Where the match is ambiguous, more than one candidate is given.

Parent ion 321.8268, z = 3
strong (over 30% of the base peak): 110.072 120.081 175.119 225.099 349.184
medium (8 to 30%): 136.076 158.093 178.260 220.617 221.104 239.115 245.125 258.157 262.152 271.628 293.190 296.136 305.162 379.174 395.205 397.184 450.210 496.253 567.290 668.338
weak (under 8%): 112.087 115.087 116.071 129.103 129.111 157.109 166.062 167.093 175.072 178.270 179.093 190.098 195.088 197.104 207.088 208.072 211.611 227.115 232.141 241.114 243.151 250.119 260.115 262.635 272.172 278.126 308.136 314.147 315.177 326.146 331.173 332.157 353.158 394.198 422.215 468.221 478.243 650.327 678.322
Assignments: 120.08 is F immonium | 349.18 is y(3) | 175.12 is y(1) | 110.07 is H immonium | 225.10 is int. SH | 262.15 is y(2) | 158.09 is y(1)-17 | 668.34 is y(6) | 379.17 is b(4)-18 | 496.25 is y(4) | 567.29 is y(5) | 450.21 is b(5)-18 | 397.18 is b(4) | 245.13 is y(2)-17 | 296.14 is b(3) | 221.10 is int. HT-18 | 239.12 is int. HT | 332.16 is y(3)-17 | 331.17 is y(3)-18 | 197.10 is int. SH-28 | 650.33 is y(6)-18 | 278.13 is b(3)-18 | 326.15 is int. SHT | 112.09 is R-17 immonium | 207.09 is int. SH-18 | 468.22 is b(5) | 308.14 is int. SHT-18 | 175.07 is int. SS | 478.24 is y(4)-18 | 394.20 is y(7)-18(2+) | 157.11 is y(1)-18
What it could be:
#1 ASHTAFSSR (99%)
Error: +1.6 ppm | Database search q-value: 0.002 | Species: Rhizobium etli | Order taken from the database: A1-H3

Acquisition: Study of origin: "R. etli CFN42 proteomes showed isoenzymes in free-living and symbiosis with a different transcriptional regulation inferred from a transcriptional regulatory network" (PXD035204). The material is from Rhizobium etli CFN 42. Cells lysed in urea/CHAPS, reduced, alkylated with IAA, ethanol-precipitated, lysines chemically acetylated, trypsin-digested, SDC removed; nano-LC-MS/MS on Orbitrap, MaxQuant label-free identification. Conditions of this sample: strain: CFN42; material: free-living cells; setting: free-living culture; time: 6 h growth; medium: minimal medium with ammonium chloride and succinate. Proteolytic enzyme: trypsin. Tandem mass spectra were obtained on LTQ by means of HCD fragmentation.